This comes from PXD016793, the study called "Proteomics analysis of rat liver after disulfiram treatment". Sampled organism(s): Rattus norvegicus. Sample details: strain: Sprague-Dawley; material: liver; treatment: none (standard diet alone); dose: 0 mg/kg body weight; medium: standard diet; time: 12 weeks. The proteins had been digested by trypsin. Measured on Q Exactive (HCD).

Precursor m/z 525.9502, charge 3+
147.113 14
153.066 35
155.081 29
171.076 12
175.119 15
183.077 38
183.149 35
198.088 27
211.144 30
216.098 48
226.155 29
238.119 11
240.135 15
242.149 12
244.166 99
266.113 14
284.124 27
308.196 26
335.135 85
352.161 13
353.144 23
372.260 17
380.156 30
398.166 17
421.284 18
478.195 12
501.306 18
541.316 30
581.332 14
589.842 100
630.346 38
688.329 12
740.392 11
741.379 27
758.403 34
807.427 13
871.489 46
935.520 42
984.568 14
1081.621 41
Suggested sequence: (pyro)-EATNPPIIQEEKPK (confidence 0.75); something unlisted (confidence 0.25)
Matched peaks: y1 (147.113), y2 (244.166), y3 (372.260), y4 (501.306), y5 (630.346), y6 (758.403), y7 (871.489), y8 (984.568), y9 (1081.621), y9++ (541.316), y10++ (589.842), b2 (183.077), b3 (284.124), b4 (398.166), y2-H2O (226.155), y4-H2O++ (242.149), y6-H2O (740.392), y6-NH3 (741.379), y10-NH3++ (581.332), b3-H2O (266.113), b4-H2O (380.156), b5-NH3 (478.195), b7-NH3 (688.329), a2 (155.081), int(PI-CO) (183.149), int(TN-H2O) (198.088), int(PI) (211.144), int(TN) (216.098), int(PPI) (308.196), int(PPII) (421.284)